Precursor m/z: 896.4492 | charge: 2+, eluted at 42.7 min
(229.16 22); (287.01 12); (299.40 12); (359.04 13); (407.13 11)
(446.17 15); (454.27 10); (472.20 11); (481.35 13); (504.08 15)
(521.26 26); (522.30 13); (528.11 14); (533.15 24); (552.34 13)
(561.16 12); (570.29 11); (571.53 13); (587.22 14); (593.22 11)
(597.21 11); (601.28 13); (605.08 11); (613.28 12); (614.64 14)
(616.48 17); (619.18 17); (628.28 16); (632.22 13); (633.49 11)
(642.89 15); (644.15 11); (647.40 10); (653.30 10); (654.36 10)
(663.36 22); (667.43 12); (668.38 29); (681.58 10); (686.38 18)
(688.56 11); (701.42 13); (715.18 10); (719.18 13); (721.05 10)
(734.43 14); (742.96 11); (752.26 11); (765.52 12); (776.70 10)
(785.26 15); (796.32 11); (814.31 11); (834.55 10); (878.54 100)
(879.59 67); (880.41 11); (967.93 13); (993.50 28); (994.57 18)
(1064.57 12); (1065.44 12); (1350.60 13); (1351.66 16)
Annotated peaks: b2+ 229.16, y3+ 407.13, b5-H2O+ 481.35, y4+ 521.26, b6-NH3+ 597.21, y11++ 647.40, y5+ 668.38, y7+ 878.54, y7+ M+1 879.59, y8+ or b10-H2O+ 993.50, y9+ 1064.57, y12+ 1350.60
Proposed sequence: IDVNGDNADPLFNFLK
Match confidence: 99%
Modified residues: none
Explained intensity: 34%
Bonds covered: 8 of 15
Order not shown by the fragments: I1-D2, V3-N4, D6-N7, A8-D9, P10-L11, F14-K16

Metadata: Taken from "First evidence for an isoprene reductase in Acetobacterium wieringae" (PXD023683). Conditions of this sample: organism: enrichment culture (Acetobacterium wieringae and Comamonas sp.); material: cells; medium: H2/bicarbonate minimal medium; treatment: no isoprene; time: 10 days. The enzyme used for digestion was trypsin. The peptide ions were fragmented by HCD; the mass spectrometer was Orbitrap Fusion Lumos. Expect fragment mass errors of up to 0.5 m/z.